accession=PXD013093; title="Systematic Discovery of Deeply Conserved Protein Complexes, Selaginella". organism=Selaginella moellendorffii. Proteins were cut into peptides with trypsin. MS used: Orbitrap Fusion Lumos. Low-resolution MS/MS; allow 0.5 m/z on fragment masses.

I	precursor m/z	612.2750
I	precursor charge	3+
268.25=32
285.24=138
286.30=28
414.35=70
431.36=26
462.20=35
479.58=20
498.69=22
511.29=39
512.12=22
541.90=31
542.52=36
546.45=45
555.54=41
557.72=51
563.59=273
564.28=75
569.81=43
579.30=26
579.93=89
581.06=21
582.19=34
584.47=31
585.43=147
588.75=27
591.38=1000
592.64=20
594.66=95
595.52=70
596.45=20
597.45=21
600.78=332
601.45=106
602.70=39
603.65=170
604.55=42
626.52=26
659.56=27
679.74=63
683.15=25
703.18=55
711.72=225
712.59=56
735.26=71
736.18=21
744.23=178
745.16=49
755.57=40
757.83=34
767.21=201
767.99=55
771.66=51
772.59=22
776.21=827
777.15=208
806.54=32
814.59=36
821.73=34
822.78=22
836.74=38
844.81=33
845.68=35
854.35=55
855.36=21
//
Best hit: FHEGLTESQM(ox)IDHM(ox)K, probability 99%
Mods: oxidation on M10 and oxidation on M14
Formula: C77H119N21O27S2
Error: +0.3 ppm
Explained intensity: 30%
Backbone bonds with an ion: 2 of 14
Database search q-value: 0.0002
Observed mass: 1833.803 Da
Peaks accounted for: b2 285.24 | y14(3+) or b14(3+) 563.59 | b10-H2O(2+) 579.93 | y12(2+) 711.72 | y13-H2O(2+) or y13-NH3(2+) 767.21 | y13(2+) 776.21